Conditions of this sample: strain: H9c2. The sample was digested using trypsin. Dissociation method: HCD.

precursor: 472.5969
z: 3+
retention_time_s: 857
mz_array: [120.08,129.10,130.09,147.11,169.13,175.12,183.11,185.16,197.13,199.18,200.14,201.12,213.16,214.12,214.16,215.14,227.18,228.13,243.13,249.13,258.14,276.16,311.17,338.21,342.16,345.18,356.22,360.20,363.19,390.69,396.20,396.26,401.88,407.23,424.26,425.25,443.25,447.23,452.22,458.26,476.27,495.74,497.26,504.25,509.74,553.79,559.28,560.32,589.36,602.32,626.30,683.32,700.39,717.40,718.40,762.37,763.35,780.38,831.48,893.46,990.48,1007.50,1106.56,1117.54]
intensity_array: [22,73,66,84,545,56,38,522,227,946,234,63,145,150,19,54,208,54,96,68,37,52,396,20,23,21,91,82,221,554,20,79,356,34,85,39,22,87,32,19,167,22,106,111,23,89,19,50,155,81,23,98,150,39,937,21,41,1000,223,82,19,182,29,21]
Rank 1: VLPVNLPGEHGQR - low / VIPVNLPGEHGQR - low
I/L variants: identical fragment masses.
Neutral mass: 1414.769 Da
Marked peaks (first sequence):
* 175.12 = y1
* 360.20 = y3
* 497.26 = y4
* 249.13 = y4++
* 626.30 = y5
* 683.32 = y6
* 342.16 = y6++
* 780.38 = y7
* 390.69 = y7++
* 893.46 = y8
* 447.23 = y8++
* 1007.50 = y9
* 504.25 = y9++
* 1106.56 = y10
* 553.79 = y10++
* 602.32 = y11++
* 401.88 = y11+++
* 213.16 = b2
* 762.37 = y7-H2O
* 763.35 = y7-NH3
* 990.48 = y9-NH3
* 495.74 = y9-NH3++
* 185.16 = a2
* 311.17 = int PVN
* 424.26 = int LPVN